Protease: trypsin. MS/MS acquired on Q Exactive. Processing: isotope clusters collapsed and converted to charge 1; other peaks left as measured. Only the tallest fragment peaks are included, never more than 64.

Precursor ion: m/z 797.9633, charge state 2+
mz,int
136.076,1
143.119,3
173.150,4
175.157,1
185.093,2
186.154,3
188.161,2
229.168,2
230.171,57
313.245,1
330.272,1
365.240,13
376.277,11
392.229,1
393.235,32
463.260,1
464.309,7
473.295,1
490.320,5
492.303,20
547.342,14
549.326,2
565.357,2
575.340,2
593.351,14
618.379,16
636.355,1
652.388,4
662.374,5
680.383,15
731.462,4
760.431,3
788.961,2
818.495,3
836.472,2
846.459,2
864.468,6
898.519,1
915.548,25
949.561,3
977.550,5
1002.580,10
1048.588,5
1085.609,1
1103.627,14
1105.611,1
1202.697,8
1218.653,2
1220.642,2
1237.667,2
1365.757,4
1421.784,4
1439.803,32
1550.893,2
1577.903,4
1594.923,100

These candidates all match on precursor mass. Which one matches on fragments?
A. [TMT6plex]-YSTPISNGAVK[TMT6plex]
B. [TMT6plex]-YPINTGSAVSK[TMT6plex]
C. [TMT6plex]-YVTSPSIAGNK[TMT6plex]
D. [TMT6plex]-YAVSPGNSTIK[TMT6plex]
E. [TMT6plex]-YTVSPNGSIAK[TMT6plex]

C fits best.

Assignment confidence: very strong, 99%
Fragment assignments: 1594.923 [precursor]; 230.171 [tag ion]; 393.235 [b1]; 915.548 [y7]; 492.303 [b2]; 618.379 [y4]; 680.383 [b4]; 593.351 [b3]; 547.342 [y3]; 1103.627 [y9]; 365.240 [a1]; 376.277 [y1]; 1002.580 [y8]; 1202.697 [y10]; 464.309 [a2]; 864.468 [b6]; 490.320 [y2]; 662.374 [b4-H2O]; 1048.588 [b8]; 977.550 [b7]; 652.388 [a4]; 731.462 [y5]; 818.495 [y6]; 949.561 [a7]; 575.340 [b3-H2O]; 788.961 [precursor-H2O^2+]; 846.459 [b6-H2O]; 565.357 [a3]; 836.472 [a6]; 185.093 [int SP]; 1105.611 [b9]; 1085.609 [y9-H2O]; 136.076 [imm(Y)]; 898.519 [y7-NH3]; 473.295 [y2-NH3]